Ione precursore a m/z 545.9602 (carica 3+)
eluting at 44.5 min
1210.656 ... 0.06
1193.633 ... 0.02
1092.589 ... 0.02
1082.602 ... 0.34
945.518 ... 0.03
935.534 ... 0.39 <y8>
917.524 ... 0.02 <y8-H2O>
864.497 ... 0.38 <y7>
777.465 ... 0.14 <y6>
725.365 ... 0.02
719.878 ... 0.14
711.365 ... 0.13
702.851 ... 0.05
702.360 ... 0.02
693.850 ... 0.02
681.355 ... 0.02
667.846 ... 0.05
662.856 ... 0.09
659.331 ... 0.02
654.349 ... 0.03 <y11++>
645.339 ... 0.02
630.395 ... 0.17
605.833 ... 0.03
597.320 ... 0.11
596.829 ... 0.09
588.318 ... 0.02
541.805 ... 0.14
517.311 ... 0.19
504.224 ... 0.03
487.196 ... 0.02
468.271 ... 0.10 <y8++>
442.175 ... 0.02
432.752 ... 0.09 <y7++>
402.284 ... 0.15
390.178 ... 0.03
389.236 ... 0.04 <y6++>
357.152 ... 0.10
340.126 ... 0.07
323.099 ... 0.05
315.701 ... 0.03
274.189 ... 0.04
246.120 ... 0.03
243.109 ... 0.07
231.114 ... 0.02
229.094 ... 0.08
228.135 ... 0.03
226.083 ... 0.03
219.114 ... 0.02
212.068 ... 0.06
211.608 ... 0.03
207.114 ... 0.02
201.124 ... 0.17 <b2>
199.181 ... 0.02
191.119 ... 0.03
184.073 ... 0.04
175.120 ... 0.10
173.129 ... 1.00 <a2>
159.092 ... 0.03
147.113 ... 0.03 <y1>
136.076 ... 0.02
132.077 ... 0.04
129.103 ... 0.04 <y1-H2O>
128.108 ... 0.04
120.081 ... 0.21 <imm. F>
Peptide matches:
  ISQKEDASEFQILK	very low
Precursor neutral mass: 1634.859 Da

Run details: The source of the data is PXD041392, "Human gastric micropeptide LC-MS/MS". Sample origin: Homo sapiens. The digestion used trypsin. These are HCD spectra acquired on Orbitrap Fusion Lumos.